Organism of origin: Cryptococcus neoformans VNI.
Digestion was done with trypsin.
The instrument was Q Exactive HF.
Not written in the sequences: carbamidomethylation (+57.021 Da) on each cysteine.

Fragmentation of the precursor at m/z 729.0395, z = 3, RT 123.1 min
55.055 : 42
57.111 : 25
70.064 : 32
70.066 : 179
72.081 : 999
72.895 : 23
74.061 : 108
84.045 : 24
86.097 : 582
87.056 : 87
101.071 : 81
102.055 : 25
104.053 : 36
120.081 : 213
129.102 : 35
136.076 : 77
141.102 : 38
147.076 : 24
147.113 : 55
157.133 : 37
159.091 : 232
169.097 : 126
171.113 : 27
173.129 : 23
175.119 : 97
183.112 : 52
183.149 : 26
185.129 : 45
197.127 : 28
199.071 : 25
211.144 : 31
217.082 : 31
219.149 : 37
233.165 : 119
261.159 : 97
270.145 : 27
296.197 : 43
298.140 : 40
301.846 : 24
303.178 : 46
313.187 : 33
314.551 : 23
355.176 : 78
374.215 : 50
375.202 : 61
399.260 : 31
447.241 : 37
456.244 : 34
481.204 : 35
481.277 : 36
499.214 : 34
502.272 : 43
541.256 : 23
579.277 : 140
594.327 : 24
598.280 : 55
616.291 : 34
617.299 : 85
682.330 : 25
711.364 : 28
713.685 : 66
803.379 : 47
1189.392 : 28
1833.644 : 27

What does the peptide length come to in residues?
19 residues.

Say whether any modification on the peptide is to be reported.
Modifications to report: none.

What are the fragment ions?
imm. V	72.081
imm. L/I	86.097
imm. W	159.091
imm. P	70.066
y(9)^2	579.277
PA internal	169.097
imm. T	74.061
y(1)	175.119
imm. N	87.056
y(5)	617.299
imm. Q	101.071
PAW internal	355.176
b(6)-18	598.280
y(3)	374.215
y(6)	803.379
y(2)	303.178
y(4)	502.272
b(3)-18	298.140
PA-28 internal	141.102
b(5)-18	499.214
b(6)	616.291
b(2)	217.082
SVIV internal	399.260
b(7)-18	711.364
VP internal	197.127
b(2)-18	199.071
a(1)	102.055
imm. E-18	84.045
PAWW internal	541.256

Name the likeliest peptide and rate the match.
ESVNSVIVTVPAWWDQAQR
Assignment confidence: confident

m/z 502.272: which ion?
m/z 502.272 corresponds to y(4), i.e. the last 4 residues (QAQR), charge 1+.

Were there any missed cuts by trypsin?
Count: 0.

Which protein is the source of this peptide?
Hypoxia up-regulated 1 (CNAG_03899, J9VLF7), residues 163 to 181.